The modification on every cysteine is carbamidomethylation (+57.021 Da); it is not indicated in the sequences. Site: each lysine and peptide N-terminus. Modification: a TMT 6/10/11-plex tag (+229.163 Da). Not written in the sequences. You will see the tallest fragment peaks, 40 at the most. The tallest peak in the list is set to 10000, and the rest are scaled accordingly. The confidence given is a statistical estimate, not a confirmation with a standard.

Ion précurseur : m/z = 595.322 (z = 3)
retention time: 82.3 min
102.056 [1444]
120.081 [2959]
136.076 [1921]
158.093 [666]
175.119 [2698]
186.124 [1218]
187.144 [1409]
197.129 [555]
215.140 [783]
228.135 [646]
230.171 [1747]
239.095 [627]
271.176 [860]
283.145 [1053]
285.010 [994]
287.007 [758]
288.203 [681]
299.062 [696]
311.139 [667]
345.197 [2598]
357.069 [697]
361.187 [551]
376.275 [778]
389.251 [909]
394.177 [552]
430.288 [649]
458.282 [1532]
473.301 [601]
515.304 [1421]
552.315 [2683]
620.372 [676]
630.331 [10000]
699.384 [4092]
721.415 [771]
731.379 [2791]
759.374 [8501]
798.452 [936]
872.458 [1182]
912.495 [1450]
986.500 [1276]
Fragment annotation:
175.119	y(1)+ +R
288.203	y(2)+ +I
389.251	y(3)+ +T
552.315	y(4)+ +Y
699.384	y(5)+ +F
798.452	y(6)+ +V
912.495	y(7)+ +N
345.197	b(1)+ +D
458.282	b(2)+ +I
515.304	b(3)+ +G
630.331	b(4)+ +D
759.374	b(5)+ +E
872.458	b(6)+ +I
986.500	b(7)+ +N
158.093	y(1)-NH3+
271.176	y(2)-NH3+
186.124	y(3)-H2O++
430.288	a(2)+
731.379	a(5)+
187.144	int TI-CO
197.129	int TI-H2O
215.140	int TI
228.135	int IN
283.145	int FY-CO
311.139	int FY
361.187	int NVF
102.056	immonium E
120.081	immonium F
136.076	immonium Y
230.171	whole tag
Likeliest peptide: DIGDEINVFYTIR 99%
Molecular formula: C78[13C]4H127N18[15N]O25 | Calculated monoisotopic mass: 1782.9355 Da | Share of listed intensity explained: 89% | Backbone bonds with an ion: 12 of 12 | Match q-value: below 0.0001 | Order not shown by the fragments: none

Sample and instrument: Sample organism: Mus musculus. Recorded for this sample: material: skeletal muscle. The proteins had been digested by trypsin. The mass spectrometer used for acquisition was Q Exactive HF.